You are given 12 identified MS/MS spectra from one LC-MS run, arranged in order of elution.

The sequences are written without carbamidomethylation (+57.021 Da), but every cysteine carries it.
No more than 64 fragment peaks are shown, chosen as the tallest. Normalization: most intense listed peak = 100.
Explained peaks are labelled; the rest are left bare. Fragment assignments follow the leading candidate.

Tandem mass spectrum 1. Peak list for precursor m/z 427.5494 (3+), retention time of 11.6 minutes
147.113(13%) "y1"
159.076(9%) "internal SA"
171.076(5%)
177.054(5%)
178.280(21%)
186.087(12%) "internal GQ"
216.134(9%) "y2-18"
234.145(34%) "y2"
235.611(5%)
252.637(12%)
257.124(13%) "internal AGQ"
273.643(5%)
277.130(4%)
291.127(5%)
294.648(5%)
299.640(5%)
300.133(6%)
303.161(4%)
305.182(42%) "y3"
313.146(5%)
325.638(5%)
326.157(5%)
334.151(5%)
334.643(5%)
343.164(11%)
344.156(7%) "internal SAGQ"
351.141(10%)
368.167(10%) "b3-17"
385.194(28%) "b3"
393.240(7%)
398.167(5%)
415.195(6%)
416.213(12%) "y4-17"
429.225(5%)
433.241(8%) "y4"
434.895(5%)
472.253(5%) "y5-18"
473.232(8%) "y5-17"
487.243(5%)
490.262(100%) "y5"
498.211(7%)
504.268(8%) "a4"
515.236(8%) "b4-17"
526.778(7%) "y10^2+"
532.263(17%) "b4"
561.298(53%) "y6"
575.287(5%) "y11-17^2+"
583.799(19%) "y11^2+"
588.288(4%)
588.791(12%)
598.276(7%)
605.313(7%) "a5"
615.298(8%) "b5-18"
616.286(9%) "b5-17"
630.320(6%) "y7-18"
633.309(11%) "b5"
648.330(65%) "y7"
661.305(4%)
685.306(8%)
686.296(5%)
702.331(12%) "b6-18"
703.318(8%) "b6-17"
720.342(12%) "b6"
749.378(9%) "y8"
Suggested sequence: NNRFTSAGQASK
Match confidence: 99%
PTMs: none
Monoisotopic mass: 1279.6269 Da

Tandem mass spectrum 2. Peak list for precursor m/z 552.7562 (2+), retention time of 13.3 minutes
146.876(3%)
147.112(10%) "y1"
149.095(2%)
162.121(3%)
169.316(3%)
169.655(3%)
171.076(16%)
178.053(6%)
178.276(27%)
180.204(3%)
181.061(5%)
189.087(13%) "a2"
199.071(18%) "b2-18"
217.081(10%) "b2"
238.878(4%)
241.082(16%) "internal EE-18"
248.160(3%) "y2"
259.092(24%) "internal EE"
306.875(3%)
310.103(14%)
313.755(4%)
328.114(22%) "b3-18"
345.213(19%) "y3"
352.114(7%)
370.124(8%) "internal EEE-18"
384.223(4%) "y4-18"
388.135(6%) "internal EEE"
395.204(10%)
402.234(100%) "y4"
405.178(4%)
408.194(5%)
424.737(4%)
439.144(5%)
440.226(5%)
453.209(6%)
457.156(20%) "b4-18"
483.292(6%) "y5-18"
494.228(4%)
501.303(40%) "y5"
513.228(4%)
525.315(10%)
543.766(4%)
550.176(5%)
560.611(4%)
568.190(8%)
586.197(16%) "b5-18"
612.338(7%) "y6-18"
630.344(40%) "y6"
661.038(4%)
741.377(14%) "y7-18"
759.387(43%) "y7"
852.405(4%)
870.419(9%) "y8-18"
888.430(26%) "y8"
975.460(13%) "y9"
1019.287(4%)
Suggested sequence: ESEEEVGPTK
Match confidence: 99%
PTMs: none
Monoisotopic mass: 1103.4982 Da
Source protein: 17S U2 SnRNP complex component HTATSF1 (HTATSF1, O43719)

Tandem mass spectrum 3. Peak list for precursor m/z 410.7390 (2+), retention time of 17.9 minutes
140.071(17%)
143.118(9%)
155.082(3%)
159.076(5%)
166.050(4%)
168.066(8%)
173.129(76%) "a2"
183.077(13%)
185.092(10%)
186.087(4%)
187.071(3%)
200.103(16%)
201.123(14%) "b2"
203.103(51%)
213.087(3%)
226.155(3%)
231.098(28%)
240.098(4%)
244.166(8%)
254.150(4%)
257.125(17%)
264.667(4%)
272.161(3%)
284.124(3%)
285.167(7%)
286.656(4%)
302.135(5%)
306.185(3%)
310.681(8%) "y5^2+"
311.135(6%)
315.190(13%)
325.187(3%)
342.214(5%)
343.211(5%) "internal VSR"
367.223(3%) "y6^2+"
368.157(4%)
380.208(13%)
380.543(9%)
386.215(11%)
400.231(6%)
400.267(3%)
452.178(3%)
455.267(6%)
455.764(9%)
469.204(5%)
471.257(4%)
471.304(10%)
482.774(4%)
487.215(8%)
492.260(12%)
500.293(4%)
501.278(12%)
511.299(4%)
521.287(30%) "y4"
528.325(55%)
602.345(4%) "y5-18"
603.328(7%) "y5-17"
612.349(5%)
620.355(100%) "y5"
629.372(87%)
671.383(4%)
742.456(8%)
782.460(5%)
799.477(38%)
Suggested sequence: SIVSRMK
Match confidence: 90%
PTMs: none
Monoisotopic mass: 819.4637 Da
Source protein: Intron Large complex component GCFC2 (GCFC2, P16383)
Likely also present: TEAQGITGARPK, 3+, precursor 410.23. Ions: b2 231.098, y2 244.166, b3 302.135, y3 400.267, y4 471.304, b5 487.215, y5 528.325, y6 629.372, y7 742.456, y8 799.477

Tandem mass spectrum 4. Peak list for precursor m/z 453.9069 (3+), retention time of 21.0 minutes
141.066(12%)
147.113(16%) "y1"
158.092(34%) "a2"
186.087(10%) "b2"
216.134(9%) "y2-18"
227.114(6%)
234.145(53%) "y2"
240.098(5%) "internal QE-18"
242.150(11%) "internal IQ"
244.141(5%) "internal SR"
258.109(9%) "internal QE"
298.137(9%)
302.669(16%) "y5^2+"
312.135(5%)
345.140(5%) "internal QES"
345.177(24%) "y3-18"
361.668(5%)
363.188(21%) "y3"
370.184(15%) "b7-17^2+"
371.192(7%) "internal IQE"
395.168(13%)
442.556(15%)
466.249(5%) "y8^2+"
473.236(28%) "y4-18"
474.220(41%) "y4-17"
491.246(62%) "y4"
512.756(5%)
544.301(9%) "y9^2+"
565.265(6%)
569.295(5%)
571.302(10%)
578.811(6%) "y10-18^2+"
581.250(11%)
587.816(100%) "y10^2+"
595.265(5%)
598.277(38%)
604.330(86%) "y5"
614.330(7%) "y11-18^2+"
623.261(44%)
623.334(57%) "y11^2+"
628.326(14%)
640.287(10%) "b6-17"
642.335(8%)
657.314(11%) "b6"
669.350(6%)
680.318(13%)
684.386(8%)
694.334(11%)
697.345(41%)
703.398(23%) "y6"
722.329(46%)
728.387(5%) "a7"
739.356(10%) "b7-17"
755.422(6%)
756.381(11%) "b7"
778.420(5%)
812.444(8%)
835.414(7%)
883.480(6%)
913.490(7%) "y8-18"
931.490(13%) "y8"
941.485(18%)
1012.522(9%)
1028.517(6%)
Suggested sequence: NASRPMVIQESK
Match confidence: 99%
PTMs: none
Monoisotopic mass: 1358.6976 Da
Source protein: Claspin (CLSPN, Q9HAW4)

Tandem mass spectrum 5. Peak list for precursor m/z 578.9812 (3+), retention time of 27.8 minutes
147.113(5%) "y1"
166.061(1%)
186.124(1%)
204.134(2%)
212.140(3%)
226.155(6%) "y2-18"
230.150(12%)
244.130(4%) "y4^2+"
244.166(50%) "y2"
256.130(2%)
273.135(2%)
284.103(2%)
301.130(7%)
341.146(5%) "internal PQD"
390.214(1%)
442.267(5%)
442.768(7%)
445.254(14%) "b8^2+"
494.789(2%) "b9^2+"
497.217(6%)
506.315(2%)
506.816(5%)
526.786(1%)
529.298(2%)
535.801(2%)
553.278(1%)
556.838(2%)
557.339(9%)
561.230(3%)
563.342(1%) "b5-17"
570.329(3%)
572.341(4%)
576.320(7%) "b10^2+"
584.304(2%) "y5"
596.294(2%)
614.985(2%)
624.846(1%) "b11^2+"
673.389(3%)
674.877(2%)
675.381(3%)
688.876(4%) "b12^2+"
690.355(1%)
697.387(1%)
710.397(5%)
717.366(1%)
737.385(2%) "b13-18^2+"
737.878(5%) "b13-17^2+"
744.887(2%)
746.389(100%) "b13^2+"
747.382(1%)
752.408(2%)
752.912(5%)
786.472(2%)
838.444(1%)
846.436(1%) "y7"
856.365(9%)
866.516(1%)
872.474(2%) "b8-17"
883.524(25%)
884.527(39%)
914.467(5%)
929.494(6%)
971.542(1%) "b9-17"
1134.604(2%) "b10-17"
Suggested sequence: RPRLGPPDVYPQDPK
Match confidence: 99%
PTMs: none
Monoisotopic mass: 1733.9213 Da

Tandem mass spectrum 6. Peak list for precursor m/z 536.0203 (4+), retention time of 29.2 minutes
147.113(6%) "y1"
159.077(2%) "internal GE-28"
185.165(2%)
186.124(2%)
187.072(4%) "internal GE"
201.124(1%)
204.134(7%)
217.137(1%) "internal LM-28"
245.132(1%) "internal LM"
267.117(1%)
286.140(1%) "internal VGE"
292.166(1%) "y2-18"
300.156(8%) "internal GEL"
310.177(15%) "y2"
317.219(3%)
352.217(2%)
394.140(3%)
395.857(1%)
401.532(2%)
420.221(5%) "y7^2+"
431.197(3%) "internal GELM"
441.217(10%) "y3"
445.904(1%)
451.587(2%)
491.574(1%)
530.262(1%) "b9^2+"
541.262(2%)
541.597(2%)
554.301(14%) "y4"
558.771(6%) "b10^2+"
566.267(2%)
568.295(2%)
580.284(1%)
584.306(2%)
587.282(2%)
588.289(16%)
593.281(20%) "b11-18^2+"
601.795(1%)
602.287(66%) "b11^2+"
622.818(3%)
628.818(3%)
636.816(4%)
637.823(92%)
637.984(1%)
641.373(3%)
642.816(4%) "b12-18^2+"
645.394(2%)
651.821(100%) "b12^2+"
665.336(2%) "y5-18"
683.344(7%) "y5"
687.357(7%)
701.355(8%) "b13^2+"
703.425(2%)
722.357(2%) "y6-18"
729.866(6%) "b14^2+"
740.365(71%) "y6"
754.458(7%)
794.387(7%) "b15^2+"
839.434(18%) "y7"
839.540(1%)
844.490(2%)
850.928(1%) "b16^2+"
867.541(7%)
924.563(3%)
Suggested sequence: TRMQNQRGSGSVVGELMYK
Match confidence: 99%
PTMs: none
Monoisotopic mass: 2140.0517 Da
Source protein: Electrogenic aspartate/glutamate antiporter SLC25A12, mitochondrial (SLC25A12, O75746)

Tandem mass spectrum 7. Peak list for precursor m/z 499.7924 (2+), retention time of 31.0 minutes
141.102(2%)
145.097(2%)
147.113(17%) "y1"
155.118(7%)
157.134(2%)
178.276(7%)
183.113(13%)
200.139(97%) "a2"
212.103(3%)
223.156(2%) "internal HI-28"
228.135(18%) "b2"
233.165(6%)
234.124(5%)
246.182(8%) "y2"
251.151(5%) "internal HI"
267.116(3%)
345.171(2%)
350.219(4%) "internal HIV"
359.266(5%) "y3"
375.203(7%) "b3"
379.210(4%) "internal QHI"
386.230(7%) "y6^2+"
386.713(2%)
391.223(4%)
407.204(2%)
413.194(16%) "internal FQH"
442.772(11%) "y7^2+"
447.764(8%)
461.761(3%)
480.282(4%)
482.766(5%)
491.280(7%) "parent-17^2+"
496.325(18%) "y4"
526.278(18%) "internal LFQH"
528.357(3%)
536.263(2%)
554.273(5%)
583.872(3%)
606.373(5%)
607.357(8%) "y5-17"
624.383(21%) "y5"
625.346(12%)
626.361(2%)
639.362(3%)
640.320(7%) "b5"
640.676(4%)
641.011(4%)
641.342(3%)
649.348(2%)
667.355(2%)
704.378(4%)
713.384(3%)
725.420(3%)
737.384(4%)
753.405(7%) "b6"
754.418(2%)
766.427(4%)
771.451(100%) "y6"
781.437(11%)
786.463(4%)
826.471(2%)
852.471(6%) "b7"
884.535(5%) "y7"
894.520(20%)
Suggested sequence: NLFQHIVK
Match confidence: 99%
PTMs: none
Monoisotopic mass: 997.5709 Da
Source protein: Heat shock factor protein 2 (HSF2, Q03933)

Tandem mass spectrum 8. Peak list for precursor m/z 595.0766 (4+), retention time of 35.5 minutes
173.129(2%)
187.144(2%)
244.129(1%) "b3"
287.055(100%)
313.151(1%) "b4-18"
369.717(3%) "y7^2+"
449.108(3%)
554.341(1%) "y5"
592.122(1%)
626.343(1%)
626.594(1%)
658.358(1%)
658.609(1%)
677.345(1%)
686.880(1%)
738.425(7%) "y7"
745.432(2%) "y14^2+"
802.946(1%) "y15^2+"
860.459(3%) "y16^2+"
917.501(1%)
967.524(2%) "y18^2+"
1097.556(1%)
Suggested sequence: SGVSITIDDPVRTAQVPSPPRGK
Match confidence: 90%
PTMs: none
Monoisotopic mass: 2376.2761 Da

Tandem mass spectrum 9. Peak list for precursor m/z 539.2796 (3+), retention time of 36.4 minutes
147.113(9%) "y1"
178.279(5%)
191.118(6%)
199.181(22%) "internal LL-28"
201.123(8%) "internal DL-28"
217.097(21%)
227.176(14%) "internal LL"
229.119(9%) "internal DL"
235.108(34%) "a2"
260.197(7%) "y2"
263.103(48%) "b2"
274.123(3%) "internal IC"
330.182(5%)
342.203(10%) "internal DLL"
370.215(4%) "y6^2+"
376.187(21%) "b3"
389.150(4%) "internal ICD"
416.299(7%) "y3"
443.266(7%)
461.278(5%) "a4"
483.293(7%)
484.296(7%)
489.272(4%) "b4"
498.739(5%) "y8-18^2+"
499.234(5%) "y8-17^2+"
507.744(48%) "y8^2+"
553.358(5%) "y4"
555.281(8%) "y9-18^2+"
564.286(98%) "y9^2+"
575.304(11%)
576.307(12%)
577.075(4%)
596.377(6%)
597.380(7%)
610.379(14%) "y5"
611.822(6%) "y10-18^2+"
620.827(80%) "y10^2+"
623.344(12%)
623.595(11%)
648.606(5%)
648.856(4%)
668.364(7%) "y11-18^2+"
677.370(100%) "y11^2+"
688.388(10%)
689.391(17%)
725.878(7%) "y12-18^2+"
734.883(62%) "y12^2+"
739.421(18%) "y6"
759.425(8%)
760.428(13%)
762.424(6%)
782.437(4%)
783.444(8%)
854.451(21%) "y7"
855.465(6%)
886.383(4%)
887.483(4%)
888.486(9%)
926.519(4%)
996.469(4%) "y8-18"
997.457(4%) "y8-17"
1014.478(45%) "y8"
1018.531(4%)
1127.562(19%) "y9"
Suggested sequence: FDLLICDEGHRLK
Match confidence: 99%
PTMs: only the fixed ones
Monoisotopic mass: 1614.8188 Da
Source protein: DNA repair and recombination protein RAD54B (RAD54B, Q9Y620)
Likely also present: SGKPILEGAALDEALK, 3+, precursor 537.97. Ions: b5 483.293, y5 575.304, b6 596.377, y6 688.388, y7 759.425, b8 782.437, y9 887.483

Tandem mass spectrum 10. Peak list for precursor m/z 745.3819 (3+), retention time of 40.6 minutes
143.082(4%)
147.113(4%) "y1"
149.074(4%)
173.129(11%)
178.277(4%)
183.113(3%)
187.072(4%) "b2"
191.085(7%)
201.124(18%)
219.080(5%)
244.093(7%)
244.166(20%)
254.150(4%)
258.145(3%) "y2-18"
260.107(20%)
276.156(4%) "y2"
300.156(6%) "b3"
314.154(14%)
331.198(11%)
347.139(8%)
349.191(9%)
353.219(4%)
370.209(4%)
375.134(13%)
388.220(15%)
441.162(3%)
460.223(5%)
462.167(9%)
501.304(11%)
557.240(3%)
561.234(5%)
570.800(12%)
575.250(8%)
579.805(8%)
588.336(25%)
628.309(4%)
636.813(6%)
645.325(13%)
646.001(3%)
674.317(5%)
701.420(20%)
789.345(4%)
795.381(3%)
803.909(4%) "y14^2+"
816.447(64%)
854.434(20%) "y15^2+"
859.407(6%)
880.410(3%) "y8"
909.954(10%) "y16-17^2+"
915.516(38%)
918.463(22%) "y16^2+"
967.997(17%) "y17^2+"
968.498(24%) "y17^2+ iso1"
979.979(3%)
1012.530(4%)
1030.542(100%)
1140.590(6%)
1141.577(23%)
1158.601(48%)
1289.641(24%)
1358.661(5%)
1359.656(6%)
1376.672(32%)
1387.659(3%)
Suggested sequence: EGIVQTEQIRSLSEAMSVEK
Match confidence: 90%
PTMs: none
Monoisotopic mass: 2233.1260 Da
Source protein: Parafibromin (CDC73, Q6P1J9)
Likely also present: ISMQDVDLSLGSPK, 2+, precursor 745.38. Ions: b2 201.124, y2 244.166, y3 331.198, y4 388.220, b4 460.223, y5 501.304, b5 575.250, y6 588.336, b6 674.317, y7 701.420, b7 789.345, y8 816.447, y9 915.516, y10 1030.542, y11 1158.601, y12 1289.641, y13 1376.672

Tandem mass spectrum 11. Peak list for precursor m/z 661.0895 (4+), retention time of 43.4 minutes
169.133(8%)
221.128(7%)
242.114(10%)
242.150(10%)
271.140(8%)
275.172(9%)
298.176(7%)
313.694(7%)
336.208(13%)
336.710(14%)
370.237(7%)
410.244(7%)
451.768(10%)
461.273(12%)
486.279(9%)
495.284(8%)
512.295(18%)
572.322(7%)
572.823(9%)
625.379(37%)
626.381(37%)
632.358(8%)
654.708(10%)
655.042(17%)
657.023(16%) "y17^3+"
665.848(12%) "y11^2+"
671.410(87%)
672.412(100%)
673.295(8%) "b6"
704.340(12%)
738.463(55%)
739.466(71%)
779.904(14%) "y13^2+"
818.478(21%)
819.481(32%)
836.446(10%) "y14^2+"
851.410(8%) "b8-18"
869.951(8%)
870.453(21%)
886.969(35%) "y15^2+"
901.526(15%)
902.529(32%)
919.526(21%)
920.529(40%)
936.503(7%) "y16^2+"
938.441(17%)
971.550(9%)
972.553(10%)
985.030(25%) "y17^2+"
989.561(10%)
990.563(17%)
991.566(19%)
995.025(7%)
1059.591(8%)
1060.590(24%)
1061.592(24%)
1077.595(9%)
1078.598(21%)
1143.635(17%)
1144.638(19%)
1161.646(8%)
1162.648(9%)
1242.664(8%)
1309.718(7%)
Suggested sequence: TGNDWVPVTIIDVRGHSYLQENK
Match confidence: 90%
PTMs: none
Monoisotopic mass: 2640.3296 Da
Source protein: NEDD4-binding protein 2-like 2 (N4BP2L2, Q92802)
Likely also present: NRQILLYSATFPLSVQK, 3+, precursor 660.04. Ions: y2 275.172, y4 461.273, b4 512.295, b5 625.379, y6 671.410, b6 738.463, y7 818.478, b7 901.526, y8 919.526, y9 990.563, b9 1059.591, y10 1077.595

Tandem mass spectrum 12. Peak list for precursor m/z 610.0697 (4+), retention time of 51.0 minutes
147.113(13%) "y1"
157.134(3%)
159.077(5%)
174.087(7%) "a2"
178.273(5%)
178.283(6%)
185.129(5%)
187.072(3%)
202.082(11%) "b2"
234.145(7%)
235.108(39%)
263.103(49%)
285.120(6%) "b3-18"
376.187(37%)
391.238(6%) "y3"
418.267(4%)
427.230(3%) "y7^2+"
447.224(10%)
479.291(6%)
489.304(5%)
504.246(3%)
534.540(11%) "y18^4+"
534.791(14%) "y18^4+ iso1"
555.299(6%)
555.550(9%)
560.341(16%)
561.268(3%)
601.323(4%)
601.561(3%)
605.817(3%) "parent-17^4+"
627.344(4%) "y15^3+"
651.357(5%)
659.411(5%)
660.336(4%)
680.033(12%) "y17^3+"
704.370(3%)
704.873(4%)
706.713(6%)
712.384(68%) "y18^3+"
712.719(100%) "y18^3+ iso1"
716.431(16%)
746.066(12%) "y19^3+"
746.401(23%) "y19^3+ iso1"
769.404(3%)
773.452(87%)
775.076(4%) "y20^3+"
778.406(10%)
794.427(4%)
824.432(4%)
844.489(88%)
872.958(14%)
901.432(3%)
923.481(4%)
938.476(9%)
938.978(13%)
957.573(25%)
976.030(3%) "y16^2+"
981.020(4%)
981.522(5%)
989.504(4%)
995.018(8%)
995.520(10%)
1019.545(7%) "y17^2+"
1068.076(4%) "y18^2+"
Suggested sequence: NSTPSAELMEVRRLFLSDMIK
Match confidence: 90%
PTMs: none
Monoisotopic mass: 2436.2505 Da
Likely also present: DFLAGGVAAAISK, 2+, precursor 610.34. Ions: y2 234.145, b2 263.103, b3 376.187, y4 418.267, b4 447.224, y5 489.304, b5 504.246, y6 560.341, b6 561.268, y7 659.411, b7 660.336, y8 716.431, y9 773.452, y10 844.489, y11 957.573

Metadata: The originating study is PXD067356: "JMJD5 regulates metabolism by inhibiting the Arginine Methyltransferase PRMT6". The study's record names Homo sapiens and Mus musculus. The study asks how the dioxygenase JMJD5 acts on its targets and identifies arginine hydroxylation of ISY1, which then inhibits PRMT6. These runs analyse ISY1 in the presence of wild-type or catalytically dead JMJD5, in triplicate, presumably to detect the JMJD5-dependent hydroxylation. Sample details: genotype: JMJD5 catalytically dead mutant. Proteolysis: trypsin. Instrument: Orbitrap Fusion Lumos, HCD.